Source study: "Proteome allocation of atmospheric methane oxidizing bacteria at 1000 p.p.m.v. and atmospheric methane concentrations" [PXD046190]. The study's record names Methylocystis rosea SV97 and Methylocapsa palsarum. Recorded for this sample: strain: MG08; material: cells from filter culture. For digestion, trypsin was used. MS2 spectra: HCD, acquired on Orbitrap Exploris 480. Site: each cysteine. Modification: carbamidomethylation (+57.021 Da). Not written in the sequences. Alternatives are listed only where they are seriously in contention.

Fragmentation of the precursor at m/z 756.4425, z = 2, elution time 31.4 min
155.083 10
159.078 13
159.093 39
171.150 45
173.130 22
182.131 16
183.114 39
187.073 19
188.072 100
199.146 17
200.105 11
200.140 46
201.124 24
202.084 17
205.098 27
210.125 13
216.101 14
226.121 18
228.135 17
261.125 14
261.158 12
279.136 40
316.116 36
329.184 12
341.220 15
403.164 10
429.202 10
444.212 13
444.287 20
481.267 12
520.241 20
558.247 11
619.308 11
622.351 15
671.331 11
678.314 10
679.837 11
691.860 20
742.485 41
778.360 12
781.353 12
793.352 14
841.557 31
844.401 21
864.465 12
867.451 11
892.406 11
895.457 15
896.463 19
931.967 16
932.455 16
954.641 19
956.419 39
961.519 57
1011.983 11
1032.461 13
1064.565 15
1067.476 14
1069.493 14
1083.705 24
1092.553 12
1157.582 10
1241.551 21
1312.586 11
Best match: GEEIEIVGLKPTVK (confidence 99%)
PTMs: none; Chemical formula: C68H118N16O22; Calculated mass: 1510.8607 Da; Mass error: +6.5 ppm; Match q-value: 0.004; Protein match: Elongation factor Tu (tuf, A0A1I3YCY5); Taxon: Methylocapsa palsarum; Order taken from the database: G1-E2, G8-K10, P11-K14
Ions assigned: y7 (742.485), b3 (316.116), y8 (841.557), y4 (444.287), y9 (954.641), b2 (187.073), a2 (159.078), b6 (671.331), b5 (558.247), b4 (429.202)